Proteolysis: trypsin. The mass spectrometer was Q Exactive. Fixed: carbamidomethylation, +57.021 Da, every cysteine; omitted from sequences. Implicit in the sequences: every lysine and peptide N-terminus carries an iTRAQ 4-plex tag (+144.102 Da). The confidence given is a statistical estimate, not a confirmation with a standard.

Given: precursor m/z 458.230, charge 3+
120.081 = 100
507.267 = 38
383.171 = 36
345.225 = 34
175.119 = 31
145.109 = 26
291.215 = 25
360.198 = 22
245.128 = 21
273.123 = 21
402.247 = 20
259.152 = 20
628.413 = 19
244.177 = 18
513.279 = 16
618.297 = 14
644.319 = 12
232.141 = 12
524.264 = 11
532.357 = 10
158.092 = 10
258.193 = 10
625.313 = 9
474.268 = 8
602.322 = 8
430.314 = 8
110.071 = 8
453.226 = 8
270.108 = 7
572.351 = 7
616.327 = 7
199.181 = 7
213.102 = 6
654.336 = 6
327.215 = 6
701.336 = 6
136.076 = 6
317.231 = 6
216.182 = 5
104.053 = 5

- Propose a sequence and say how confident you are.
  NPFDTFFGQR
Assignment confidence: confident, 99%

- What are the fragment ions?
  120.081 → Imm-F
507.267 → y4
175.119 → y1
145.109 → cleaved tag
360.198 → y3
259.152 → b1
618.297 → b4
158.092 → y1-17
654.336 → y5
701.336 → b5-18

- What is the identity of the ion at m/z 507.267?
  At m/z 507.267: y4, corresponding to the last 4 residues (FGQR), charge 1+.

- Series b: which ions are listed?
  b1 and b4.